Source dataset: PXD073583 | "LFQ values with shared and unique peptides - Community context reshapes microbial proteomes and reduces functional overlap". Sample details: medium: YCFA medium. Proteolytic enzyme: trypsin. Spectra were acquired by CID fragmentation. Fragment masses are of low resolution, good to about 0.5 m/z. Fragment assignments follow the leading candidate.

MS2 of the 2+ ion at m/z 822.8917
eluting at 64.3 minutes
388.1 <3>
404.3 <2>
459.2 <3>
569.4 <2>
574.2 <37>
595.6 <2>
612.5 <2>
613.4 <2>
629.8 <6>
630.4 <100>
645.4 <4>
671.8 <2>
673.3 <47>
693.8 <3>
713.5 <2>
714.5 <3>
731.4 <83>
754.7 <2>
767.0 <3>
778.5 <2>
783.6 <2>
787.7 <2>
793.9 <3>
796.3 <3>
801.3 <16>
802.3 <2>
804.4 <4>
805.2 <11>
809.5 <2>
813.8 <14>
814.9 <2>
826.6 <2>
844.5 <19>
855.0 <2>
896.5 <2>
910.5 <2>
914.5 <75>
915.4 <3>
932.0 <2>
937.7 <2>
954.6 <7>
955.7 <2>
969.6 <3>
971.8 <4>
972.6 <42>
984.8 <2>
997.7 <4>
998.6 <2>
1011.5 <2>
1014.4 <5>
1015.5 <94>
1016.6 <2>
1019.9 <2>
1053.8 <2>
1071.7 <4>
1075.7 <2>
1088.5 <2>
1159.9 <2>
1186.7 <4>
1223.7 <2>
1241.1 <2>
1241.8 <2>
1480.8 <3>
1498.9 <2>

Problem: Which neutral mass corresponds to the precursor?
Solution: 1643.769 Da, i.e. (m/z − 1.00728) × 2.

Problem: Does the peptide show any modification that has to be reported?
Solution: Yes. Modification(s): cyclisation to pyroglutamate on the N-terminus.

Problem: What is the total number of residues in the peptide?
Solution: Residue count: 14.

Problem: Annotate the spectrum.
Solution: y3 at 404.3 | y5 at 630.4 | y6 at 731.4 | y7 at 844.5 | y8 at 972.6 | y9 at 1071.7 | y10 at 1186.7 | y12 2+ at 693.8 | b3 at 388.1 | b4 at 459.2 | b5 at 574.2 | b6 at 673.3 | b7 at 801.3 | b8 at 914.5 | b9 at 1015.5 | y6-NH3 at 714.5 | y7-H2O at 826.6 | y8-H2O at 954.6 | y9-H2O at 1053.8 | b8-H2O at 896.5 | b13-H2O at 1480.8 | a6 at 645.4 | precursor-H2O 2+ at 813.8 | b7 13C at 802.3 | b8 13C at 915.4 | y8-H2O 13C at 955.7 | b9 13C at 1016.6

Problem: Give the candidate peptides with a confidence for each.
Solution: [Gln->pyro-Glu]-QFEADVQLTPEEQK [very strong]